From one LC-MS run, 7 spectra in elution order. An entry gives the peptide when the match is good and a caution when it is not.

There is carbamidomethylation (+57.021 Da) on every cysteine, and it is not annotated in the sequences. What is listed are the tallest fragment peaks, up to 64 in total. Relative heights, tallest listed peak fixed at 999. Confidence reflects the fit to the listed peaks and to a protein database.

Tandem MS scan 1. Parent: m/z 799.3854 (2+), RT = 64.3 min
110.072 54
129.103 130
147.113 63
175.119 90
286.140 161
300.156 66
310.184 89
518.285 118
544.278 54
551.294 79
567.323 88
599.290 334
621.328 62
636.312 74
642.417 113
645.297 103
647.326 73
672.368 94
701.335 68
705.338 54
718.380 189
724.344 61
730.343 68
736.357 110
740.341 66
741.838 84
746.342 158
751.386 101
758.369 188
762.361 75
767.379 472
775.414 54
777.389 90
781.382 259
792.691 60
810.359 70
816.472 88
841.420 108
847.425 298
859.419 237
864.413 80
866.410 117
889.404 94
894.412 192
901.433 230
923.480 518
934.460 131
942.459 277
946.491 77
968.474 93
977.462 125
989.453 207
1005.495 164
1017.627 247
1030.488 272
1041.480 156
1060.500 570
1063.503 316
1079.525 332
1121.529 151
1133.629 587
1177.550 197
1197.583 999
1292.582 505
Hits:
1. DALVHAEQSTSFYK selected as M+2 | more likely than not
What each peak is: y1 147.113, y4 544.278, y8 989.453, y9 1060.500, y10++ 599.290, b3 300.156, b7 736.357, b8 864.413, y1-H2O 129.103, b11-H2O 1121.529, imm(H) 110.072

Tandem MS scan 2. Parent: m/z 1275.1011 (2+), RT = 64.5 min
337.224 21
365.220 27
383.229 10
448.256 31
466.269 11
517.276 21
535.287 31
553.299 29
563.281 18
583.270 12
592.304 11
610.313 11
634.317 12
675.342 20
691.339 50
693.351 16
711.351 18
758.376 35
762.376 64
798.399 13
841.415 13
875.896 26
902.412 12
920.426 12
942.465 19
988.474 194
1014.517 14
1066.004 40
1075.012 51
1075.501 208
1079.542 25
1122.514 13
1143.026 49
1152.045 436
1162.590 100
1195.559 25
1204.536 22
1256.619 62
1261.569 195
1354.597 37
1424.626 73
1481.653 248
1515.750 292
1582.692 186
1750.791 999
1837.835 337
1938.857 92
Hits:
1. SASPGPLTSPATGYGESPEAGASAETR selected as M+1 | almost certain
Explained intensity: 81%
Residues the ladder does not order: S1-A2, P4-G5, P6-L7, P10-A11, P18-E19, S23-R27
What each peak is: y5 563.281, y6 634.317, y7 691.339, y8 762.376, y10 988.474, y11 1075.501, y12 1204.536, y13 1261.569, y14 1424.626, y15 1481.653, y16 1582.692, y18 1750.791, y18++ 875.896, y19 1837.835, y20 1938.857, y22++ 1075.012, y24++ 1152.045, y25++ 1195.559, b7 610.313, b9 798.399, y22-H2O++ 1066.004, y24-H2O++ 1143.026, b7-H2O 592.304, b8-H2O 693.351, int(PGPL) 365.220, int(PGPLT) 466.269, int(PGPLTS) 553.299

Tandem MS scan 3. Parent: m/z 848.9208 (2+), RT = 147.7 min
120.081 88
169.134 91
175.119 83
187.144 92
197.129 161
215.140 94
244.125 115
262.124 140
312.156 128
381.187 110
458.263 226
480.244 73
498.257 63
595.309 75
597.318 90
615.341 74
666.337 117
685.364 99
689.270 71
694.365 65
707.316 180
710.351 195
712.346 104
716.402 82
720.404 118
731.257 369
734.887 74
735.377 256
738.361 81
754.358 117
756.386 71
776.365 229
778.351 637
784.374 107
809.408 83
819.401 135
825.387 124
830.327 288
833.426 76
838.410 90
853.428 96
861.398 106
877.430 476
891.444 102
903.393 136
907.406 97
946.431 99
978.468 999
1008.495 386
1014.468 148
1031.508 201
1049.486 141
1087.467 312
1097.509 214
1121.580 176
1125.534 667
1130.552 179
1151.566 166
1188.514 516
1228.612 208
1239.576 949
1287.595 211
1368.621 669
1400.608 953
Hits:
1. TLLENFTVACTAAER selected as M+1 | almost certain
Explained intensity: 37%
Residues the ladder does not order: T1-L2, C10-E14
What each peak is: y1 175.119, y6 707.316, y7 778.351, y8 877.430, y9 978.468, y10 1125.534, y11 1239.576, y12 1368.621, b2 215.140, b2-H2O 197.129, a2 187.144, imm(F) 120.081

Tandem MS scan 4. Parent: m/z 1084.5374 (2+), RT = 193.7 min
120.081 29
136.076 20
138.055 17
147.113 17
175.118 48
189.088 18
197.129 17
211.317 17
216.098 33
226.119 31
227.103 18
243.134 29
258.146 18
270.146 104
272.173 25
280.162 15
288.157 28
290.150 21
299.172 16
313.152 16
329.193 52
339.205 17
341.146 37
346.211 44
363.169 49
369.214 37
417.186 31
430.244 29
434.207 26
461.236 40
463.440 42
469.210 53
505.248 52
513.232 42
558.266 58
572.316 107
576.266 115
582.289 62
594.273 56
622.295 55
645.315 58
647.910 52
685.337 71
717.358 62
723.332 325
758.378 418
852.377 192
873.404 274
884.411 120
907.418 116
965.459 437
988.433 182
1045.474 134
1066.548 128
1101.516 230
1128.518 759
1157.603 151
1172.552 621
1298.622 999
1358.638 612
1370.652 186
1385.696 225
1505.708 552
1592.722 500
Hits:
1. STVLGPENAGLYLEFDDAQK selected as M+1 | highly likely
2. STVLGPEN[Deamidated]AGLYLEFDDAQK | less likely
Explained intensity: 37%
Residues the ladder does not order: S1-T2, L4-N8, G10-L11, A18-Q19
What each peak is, taking the likeliest candidate: y1 147.113, y3 346.211, y4 461.236, y5 576.266, y6 723.332, y7 852.377, y8 965.459, y9 1128.518, y11 1298.622, y12++ 685.337, b2 189.088, b3 288.157, y2-NH3 258.146, b3-H2O 270.146, int(PEN) 341.146, int(PENAGL) 582.289, imm(F) 120.081, imm(Y) 136.076

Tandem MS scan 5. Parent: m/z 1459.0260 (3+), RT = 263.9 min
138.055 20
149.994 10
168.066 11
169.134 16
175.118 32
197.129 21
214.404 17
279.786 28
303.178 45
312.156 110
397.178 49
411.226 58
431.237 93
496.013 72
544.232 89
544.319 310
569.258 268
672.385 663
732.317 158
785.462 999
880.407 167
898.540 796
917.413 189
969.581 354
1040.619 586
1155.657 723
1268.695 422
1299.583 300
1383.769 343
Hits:
1. EANEPSTEEQSGVYPVDEQPVDVSSETSDLDAALLQLQQR selected as M+1 | more likely than not
2. EAN[Deamidated]EPSTEEQSGVYPVDEQPVDVSSETSDLDAALLQLQQR | less likely
What each peak is, taking the likeliest candidate: y1 175.118, y2 303.178, y3 431.237, y4 544.319, y5 672.385, y6 785.462, y7 898.540, y8 969.581, y9 1040.619, y10 1155.657, y12 1383.769, int(PV-CO) 169.134, int(PV) 197.129, int(PVD) 312.156, int(PVDV) 411.226, int(PVDEQ) 569.258

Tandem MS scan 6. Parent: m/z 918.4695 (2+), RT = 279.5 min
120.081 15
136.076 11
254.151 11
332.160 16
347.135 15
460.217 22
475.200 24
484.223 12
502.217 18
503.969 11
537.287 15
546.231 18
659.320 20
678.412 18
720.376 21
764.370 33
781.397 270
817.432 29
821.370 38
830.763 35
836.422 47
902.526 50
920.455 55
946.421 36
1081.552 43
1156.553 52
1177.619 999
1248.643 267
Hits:
1. IW[Dioxidation]QQAPWLPFGFGTR | about even
What each peak is: y5 537.287, y7 781.397, y10 1177.619, y11 1248.643, b2 332.160, b3 460.217, b5 659.320, y7-NH3 764.370, int(W[Dioxidation]Q) 347.135, int(W[Dioxidation]QQA) 546.231, imm(F) 120.081

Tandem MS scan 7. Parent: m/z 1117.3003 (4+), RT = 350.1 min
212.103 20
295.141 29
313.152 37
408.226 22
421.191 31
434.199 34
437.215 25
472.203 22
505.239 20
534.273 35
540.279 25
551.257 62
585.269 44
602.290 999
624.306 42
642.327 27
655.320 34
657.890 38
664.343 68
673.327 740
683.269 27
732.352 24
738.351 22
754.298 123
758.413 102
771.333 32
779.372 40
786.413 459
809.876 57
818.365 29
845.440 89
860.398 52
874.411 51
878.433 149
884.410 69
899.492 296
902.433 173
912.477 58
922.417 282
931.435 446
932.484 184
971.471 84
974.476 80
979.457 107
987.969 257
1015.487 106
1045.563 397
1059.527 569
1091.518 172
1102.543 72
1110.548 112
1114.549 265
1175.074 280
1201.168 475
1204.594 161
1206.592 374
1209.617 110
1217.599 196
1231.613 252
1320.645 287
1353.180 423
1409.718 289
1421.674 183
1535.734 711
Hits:
1. QDEVNNAPHVLSAQDQDILASLFPNTINTNFCLLAPASGDR | highly likely
Error: +2.5 ppm
Explained intensity: 62%
Residues the ladder does not order: Q1-V4, N5-A7, P8-L11, S12-D15, Q16-D17, L19-I27, S38-R41
What each peak is: y4 434.199, y5 505.239, y6 602.290, y7 673.327, y8 786.413, y9 899.492, y10 1059.527, y11 1206.592, y12 1320.645, y13 1421.674, y14 1535.734, b4 472.203, b7 771.333, b11 1217.599, b15++ 809.876, b17++ 931.435, b18++ 987.969, y6-NH3 585.269, y7-H2O 655.320, y20-NH3++ 1102.543, b6-NH3 683.269, b7-NH3 754.298, b17-H2O++ 922.417, b18-NH3++ 979.457, b21-H2O++ 1114.549, int(PN) 212.103, int(PNT-H2O) 295.141, int(PNT) 313.152, int(FCL) 421.191, int(FCLL) 534.273, int(PNTIN) 540.279

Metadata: Species in the dataset: Homo sapiens and Toxoplasma gondii RH. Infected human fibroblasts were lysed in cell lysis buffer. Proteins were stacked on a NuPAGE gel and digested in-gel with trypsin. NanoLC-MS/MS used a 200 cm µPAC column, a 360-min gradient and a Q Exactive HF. Recorded for this sample: strain: RH AP2XII-1 mAID / AP2XI-2 mAID; material: infected human foreskin fibroblast cells; genotype: AP2XII-1 and AP2XI-2 conditional double knockdown (auxin-inducible degron); treatment: indole-3-acetic acid (AP2 depletion); time: 48 h; medium: DMEM with 10% fetal bovine serum. The proteins underwent trypsin digestion. Data were collected on Q Exactive HF.